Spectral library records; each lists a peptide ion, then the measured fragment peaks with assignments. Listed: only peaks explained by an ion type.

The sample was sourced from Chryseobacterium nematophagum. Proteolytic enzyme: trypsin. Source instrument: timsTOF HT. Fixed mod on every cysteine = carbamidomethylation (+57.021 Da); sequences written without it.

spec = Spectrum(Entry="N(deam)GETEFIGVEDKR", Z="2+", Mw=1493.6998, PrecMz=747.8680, mz_array=np.array([302.099, 303.214, 385.138, 403.146, 418.242, 504.196, 514.178, 532.189, 547.284, 597.311, 646.349, 651.259, 661.246, 679.258, 681.336, 686.349, 703.374, 764.349, 774.329, 792.336, 816.456, 849.362, 963.529, 1092.567, 1193.614, 1194.615, 1304.649, 1379.683, 1494.711]), intensity_array=np.array([3, 8, 2, 3, 4, 3, 7, 10, 11, 4, 6, 3, 6, 14, 1, 1, 59, 3, 2, 5, 25, 3, 24, 8, 8, 9, 2, 13, 100]), assignment=["b3", "y2", "b4-H2O", "b4", "y3", "a5", "b5-H2O", "b5", "y4", "y10 2+", "y5", "a6", "b6-H2O", "b6", "y12-H2O 2+", "y6-NH3", "y6", "a7", "b7-H2O", "b7", "y7", "b8", "y8", "y9", "y10", "y10 M+1", "y11-H2O", "y12", "prec"])
Chance of being right: 0.90

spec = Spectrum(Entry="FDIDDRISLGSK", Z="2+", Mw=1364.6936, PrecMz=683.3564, mz_array=np.array([291.164, 404.247, 438.247, 491.211, 491.287, 543.298, 552.308, 606.241, 609.820, 674.832, 760.467, 762.346, 875.434, 875.490, 990.522, 1075.542, 1103.600, 1104.612, 1219.596, 1365.706]), intensity_array=np.array([1, 2, 2, 2, 2, 1, 6, 2, 3, 2, 1, 2, 1, 1, 2, 3, 3, 4, 1, 100]), assignment=["y3", "y4", "y8 2+", "b4", "y5", "y10-H2O 2+", "y10 2+", "b5", "y11 2+", "prec-NH3 2+", "y7", "b6", "b7", "y8", "y9", "b9", "y10", "y10 M+1", "b11", "prec"])
Chance of being right: 0.99